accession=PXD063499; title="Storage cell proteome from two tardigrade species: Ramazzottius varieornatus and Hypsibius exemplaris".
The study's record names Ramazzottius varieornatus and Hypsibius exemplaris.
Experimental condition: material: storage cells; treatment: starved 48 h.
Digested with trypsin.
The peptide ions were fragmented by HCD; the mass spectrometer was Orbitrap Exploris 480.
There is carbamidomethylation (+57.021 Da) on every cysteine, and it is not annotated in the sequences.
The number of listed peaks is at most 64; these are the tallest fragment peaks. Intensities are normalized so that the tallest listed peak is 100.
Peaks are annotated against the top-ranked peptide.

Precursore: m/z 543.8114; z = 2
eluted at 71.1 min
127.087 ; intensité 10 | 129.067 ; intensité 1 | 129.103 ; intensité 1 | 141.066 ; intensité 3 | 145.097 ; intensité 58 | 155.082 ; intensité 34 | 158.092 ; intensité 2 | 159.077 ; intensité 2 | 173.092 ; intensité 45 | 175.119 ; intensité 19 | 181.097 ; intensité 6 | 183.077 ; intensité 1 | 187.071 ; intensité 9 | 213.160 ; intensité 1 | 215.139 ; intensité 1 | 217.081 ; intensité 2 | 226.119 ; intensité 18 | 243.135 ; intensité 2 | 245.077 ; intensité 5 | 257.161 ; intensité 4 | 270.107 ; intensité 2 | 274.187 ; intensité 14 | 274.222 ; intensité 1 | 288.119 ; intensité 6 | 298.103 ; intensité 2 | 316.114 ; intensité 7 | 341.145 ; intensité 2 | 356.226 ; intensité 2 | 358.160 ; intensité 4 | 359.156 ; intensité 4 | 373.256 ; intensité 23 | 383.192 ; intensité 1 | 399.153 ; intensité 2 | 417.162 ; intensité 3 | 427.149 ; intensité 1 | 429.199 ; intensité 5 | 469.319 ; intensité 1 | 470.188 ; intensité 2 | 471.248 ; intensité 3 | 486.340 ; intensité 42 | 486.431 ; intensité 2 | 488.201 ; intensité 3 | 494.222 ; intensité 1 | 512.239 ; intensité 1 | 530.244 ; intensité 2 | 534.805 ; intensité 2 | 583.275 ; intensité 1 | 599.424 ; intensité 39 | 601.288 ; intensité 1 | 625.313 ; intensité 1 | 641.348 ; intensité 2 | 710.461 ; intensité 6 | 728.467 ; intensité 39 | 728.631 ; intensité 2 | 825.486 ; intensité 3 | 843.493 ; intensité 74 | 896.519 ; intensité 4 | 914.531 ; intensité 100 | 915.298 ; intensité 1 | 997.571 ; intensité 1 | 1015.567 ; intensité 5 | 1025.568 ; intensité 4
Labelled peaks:
145.097 → a2
155.082 → b2-H2O
158.092 → y1-NH3
159.077 → int(AD-CO)
173.092 → b2
175.119 → y1
187.071 → int(AD)
213.160 → int(LV)
215.139 → int(EL-CO)
217.081 → int(DE-CO)
226.119 → b3-H2O
243.135 → int(EL)
245.077 → int(DE)
257.161 → y2-NH3
270.107 → int(TAD-H2O)
274.187 → y2
288.119 → int(TAD)
298.103 → int(ADE-H2O)
316.114 → int(ADE)
341.145 → b4-H2O
356.226 → y3-NH3
358.160 → int(DEL)
359.156 → b4
373.256 → y3
417.162 → int(TADE)
429.199 → int(ADEL)
470.188 → b5-H2O
471.248 → int(DELL)
486.340 → y4
488.201 → b5
534.805 → precursor-H2O++
583.275 → b6-H2O
599.424 → y5
601.288 → b6
710.461 → y6-H2O
728.467 → y6
825.486 → y7-H2O
843.493 → y7
896.519 → y8-H2O
914.531 → y8
997.571 → y9-H2O
Sequence: ATADELLVVR, almost certain, 99%
Monoisotopic mass: 1085.6081 Da
Mass error: +0.2 ppm
Explained intensity: 92%
Bonds covered: 8 of 9
Protein: Uncharacterized protein (RvY_04649, A0A1D1UZ04)
Species: Ramazzottius varieornatus
Precursor neutral mass: 1085.608 Da
Residues whose order the peaks leave open: A1-T2